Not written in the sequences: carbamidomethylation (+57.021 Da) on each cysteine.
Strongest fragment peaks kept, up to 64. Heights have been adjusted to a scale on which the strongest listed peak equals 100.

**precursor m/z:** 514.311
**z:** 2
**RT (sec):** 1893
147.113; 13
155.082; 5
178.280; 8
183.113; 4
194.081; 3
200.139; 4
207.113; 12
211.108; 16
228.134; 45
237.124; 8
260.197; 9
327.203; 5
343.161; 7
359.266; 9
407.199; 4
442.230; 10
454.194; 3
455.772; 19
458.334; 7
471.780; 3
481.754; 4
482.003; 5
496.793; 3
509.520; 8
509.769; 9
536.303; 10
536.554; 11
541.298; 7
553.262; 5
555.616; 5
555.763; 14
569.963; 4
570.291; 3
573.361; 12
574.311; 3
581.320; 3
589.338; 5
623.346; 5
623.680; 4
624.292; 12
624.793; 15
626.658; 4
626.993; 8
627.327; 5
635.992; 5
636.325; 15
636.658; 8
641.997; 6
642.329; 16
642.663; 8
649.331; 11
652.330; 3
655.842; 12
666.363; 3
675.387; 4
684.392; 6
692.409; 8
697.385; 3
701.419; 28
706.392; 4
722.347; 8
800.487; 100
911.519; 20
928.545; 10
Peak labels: 800.487 = y7 | 228.134 = b2 | 701.419 = y6 | 911.519 = y8-NH3 | 455.772 = y8-H2O^2+ | 211.108 = b2-NH3 | 147.113 = y1 | 573.361 = y5 | 442.230 = internal VQDV | 928.545 = y8 | 260.197 = y2 | 359.266 = y3 | 458.334 = y4 | 343.161 = internal VQD | 684.392 = y6-NH3 | 553.262 = b5-NH3 | 327.203 = b3 | 200.139 = a2 | 570.291 = b5 | 652.330 = b6-NH3
Best match: VQVQDVVLK (0.99)
Modifications: none
Chemical formula: C46H82N12O14
Matched intensity: 52%
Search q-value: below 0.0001
Taxon: Homo sapiens
Order taken from the database: none

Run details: Organisms in this study: Homo sapiens and Mus musculus. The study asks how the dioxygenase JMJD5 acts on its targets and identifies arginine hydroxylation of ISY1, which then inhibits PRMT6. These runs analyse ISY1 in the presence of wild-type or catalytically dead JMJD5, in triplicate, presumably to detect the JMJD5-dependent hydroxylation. Recorded for this sample: genotype: JMJD5 catalytically dead mutant. Proteins were subjected to digestion with trypsin. These are HCD spectra acquired on Orbitrap Fusion Lumos.